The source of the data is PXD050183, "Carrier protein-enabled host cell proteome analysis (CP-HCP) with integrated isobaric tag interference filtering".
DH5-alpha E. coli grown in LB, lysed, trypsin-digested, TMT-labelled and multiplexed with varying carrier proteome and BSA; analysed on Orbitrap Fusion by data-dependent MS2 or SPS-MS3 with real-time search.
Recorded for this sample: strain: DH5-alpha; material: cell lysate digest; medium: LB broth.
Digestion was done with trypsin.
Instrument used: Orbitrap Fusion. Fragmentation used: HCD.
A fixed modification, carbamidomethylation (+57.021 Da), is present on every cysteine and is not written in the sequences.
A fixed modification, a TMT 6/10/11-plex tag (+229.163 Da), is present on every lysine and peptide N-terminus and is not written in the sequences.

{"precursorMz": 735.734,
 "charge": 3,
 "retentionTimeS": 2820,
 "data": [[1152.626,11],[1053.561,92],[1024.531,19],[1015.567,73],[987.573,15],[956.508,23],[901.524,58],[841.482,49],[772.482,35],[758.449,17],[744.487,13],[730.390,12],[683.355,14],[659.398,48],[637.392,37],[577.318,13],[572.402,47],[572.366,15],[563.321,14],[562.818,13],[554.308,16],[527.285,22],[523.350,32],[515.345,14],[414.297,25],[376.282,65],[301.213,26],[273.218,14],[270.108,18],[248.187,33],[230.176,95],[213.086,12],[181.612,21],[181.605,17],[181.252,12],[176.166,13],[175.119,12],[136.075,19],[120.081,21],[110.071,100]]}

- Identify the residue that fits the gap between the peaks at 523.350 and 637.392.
  The gap amounts to 114.042; the matching residue is asparagine (N) at residue mass 114.043.

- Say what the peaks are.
  376.282 y1 +K | 523.350 y2 +F | 637.392 y3 +N | 841.482 y5 +GF | 956.508 y6 +D | 1053.561 y7 +P | 527.285 y7++ | 301.213 b1 +A | 414.297 b2 +L | 515.345 b3 +T | 572.366 b4 +G | 659.398 b5 +S | 772.482 b6 +L | 901.524 b7 +E | 1015.567 b8 +N | 1152.626 b9 +H | 273.218 a1 | 744.487 a6 | 987.573 a8 | 213.086 PD internal | 270.108 PDG internal | 110.071 immonium H | 120.081 immonium F

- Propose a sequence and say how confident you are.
  * ALTGSLENHPDGFNFK (almost certain, 99%)